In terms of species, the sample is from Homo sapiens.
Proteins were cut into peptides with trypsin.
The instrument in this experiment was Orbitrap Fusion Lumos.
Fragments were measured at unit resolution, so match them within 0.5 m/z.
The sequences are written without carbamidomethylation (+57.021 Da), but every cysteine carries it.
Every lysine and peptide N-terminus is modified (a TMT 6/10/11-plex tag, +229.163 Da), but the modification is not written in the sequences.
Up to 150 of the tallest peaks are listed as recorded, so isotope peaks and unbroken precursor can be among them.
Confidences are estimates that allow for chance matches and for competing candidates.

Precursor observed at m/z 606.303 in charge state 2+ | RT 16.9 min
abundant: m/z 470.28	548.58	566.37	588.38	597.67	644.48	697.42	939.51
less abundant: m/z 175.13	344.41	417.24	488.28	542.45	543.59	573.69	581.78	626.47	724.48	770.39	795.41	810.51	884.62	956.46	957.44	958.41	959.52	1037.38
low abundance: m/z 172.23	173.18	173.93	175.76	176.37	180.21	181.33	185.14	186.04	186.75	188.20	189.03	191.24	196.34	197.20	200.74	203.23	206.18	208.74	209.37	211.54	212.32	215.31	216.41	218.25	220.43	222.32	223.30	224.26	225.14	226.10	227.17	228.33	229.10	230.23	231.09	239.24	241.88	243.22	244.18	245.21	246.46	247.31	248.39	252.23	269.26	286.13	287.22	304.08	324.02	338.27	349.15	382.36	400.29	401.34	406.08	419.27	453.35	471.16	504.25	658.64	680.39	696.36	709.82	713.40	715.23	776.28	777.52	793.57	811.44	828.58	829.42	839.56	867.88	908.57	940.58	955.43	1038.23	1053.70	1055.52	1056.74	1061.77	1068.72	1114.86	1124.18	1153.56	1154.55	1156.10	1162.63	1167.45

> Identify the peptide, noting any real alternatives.
NGS(ph)GVALER [99%]

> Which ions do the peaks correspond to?
m/z 175.13: y1
m/z 286.13: y2-H2O
m/z 287.22: y2-NH3
m/z 304.08: y2
m/z 344.41: b1
m/z 400.29: y3-NH3
m/z 401.34: b2
m/z 417.24: y3
m/z 470.28: b3-H3PO4
m/z 488.28: y4
m/z 597.67: precursor-H2O²⁺
m/z 626.47: b5-H3PO4 or y6-H2O
m/z 644.48: y6
m/z 696.36: a5
m/z 697.42: b6-H3PO4
m/z 713.40: y7-H3PO4
m/z 724.48: b5
m/z 770.39: y8-H3PO4
m/z 795.41: b6
m/z 810.51: b7-H3PO4
m/z 908.57: b7
m/z 939.51: b8-H3PO4
m/z 940.58: b8-H3PO4 isotope
m/z 1037.38: b8
m/z 1038.23: b8 isotope

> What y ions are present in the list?
y1, y2, y3, y4 and y6.

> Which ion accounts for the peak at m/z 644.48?
You are looking at y6 at m/z 644.48, which corresponds to the last 6 residues (GVALER), charge 1+.

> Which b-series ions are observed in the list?
b1, b2, b5, b6, b7 and b8.

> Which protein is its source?
Endonuclease/exonuclease/phosphatase family domain-containing protein 1 (EEPD1, Q7L9B9), residues 552 to 560.